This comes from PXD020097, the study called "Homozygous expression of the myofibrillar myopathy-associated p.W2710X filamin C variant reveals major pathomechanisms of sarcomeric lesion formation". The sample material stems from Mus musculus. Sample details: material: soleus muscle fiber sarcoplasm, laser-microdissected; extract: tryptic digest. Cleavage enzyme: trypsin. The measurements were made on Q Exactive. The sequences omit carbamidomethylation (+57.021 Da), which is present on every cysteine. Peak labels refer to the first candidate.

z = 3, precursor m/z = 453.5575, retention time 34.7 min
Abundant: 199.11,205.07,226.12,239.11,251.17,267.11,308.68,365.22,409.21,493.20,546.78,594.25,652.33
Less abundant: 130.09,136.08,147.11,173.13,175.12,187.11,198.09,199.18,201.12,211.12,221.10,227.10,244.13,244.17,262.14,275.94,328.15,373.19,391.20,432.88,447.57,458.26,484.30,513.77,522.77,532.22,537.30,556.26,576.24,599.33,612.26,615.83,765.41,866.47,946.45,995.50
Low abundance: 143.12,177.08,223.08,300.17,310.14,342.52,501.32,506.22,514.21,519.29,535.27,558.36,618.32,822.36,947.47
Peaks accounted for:
y1-NH3 130.09
y1 147.11
internal PE-CO 199.11
internal PE 227.10
a2 239.11
y2-H2O 244.13
y2 262.14
b2 267.11
internal PET-H2O 310.14
internal PET 328.15
y3-H2O 391.20
y3 409.21
b4 493.20
internal DKFD 506.22
y4-H2O 519.29
y4 537.30
y9++ 546.78
internal PETLD 556.26
b5-H2O 576.24
b5 594.25
y5 652.33
y6 765.41
b7 822.36
y7 866.47
y8 995.50
Call: [+27.9949]-THPETLDKFDK - 80%; else T[+27.9949]HPETLDKFDK - 10%
The peaks do not settle the modification site.
Protein: Myoglobin (Mb, P04247) | Residues: 36-46 | Protein's organism: Mus musculus | Neutral mass: 1357.651 Da